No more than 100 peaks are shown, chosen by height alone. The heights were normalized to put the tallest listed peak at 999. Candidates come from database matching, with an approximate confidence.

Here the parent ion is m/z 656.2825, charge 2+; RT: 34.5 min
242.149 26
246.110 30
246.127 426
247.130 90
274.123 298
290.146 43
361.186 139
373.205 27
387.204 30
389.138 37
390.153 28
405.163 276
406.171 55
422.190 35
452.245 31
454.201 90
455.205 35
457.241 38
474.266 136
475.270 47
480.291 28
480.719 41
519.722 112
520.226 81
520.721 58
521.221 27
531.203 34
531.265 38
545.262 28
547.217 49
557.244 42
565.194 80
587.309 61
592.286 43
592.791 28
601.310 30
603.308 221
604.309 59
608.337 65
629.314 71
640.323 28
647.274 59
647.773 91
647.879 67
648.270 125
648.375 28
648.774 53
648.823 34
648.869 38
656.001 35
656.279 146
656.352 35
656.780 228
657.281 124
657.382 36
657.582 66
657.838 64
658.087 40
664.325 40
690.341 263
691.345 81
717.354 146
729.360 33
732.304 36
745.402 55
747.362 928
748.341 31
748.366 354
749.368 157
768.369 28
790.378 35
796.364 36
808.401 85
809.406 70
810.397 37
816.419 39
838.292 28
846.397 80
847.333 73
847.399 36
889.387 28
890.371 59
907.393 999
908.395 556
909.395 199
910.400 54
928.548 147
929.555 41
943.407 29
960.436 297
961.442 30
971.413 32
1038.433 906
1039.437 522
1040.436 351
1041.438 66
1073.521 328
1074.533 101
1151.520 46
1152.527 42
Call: C(+57.02)LMC(+57.02)GSELADR
Estimated confidence: near certain
Also possible: nothing close
PTMs: carbamidomethylation on C1 and carbamidomethylation on C4
Elemental formula: C50H86N16O19S3
Intensity explained: 73%
Backbone bonds with an ion: 9 of 10
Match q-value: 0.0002
Neutral mass: 1310.550 Da
Order not fixed by the main ion series: D10-R11
Fragment matches:
  246.127 a2
  247.130 a2 isotope
  274.123 b2
  290.146 y2
  361.186 y3
  405.163 b3
  406.171 b3 isotope
  454.201 y8 2+
  457.241 y4-NH3
  474.266 y4
  475.270 y4 isotope
  519.722 y9 2+
  520.226 y9 2+ isotope
  565.194 b4
  603.308 y5
  604.309 y5 isotope
  647.274 precursor-H2O 2+
  647.773 precursor-NH3 2+
  648.270 precursor-NH3 2+ isotope
  648.774 precursor-NH3 2+ 2nd isotope
  656.279 precursor 2+
  656.780 precursor 2+ isotope
  657.281 precursor 2+ 2nd isotope
  690.341 y6
  691.345 y6 isotope
  729.360 y7-H2O
  747.362 y7
  748.366 y7 isotope
  749.368 y7 2nd isotope
  838.292 b7
  889.387 y8-H2O
  890.371 y8-NH3
  907.393 y8
  908.395 y8 isotope
  909.395 y8 2nd isotope
  910.400 y8 3rd isotope
  1038.433 y9
  1039.437 y9 isotope
  1040.436 y9 2nd isotope
  1041.438 y9 3rd isotope
  1151.520 y10
  1152.527 y10 isotope

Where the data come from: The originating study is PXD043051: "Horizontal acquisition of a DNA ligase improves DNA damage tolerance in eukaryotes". Sample origin: Adineta vaga. Conditions of this sample: material: whole animal soluble protein extract. Enzyme used for proteolysis: trypsin. Measurements were performed with timsTOF Pro as the instrument.